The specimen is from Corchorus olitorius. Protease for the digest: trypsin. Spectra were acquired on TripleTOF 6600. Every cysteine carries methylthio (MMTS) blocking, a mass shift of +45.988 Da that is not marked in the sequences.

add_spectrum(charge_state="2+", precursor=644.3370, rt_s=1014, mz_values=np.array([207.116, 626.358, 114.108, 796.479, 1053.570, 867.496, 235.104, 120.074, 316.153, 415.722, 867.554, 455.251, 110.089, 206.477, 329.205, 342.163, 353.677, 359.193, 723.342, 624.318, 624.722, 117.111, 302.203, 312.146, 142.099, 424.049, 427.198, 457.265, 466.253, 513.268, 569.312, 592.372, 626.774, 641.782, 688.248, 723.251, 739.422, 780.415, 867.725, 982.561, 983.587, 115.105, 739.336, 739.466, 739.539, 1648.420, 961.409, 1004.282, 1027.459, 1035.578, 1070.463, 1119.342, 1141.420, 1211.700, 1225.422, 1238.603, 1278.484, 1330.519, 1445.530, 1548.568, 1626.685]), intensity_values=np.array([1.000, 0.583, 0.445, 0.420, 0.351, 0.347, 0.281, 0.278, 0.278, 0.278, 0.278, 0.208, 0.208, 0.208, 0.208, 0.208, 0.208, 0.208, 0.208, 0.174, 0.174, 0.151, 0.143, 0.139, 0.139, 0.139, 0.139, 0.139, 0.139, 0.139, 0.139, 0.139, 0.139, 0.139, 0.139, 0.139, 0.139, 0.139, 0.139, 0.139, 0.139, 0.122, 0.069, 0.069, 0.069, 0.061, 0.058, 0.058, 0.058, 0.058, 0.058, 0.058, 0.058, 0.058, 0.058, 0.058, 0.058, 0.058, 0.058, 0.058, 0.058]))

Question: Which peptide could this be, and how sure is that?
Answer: {"SFADAGLGPIPSR": "very high"}

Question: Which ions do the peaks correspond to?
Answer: 207.116 (a2), 626.358 (y6), 796.479 (y8), 1053.570 (y11), 867.496 (y9), 235.104 (b2), 455.251 (y4-NH3), 359.193 (y3), 982.561 (y10), 739.466 (y7), 1035.578 (y11-H2O)

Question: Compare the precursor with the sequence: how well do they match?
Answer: With a calculated m/z of 644.3382, the error comes to -1.9 ppm.

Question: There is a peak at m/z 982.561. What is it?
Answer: m/z 982.561 represents y10, namely the last 10 residues (DAGLGPIPSR), charge 1+.

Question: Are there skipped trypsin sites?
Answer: The peptide contains none.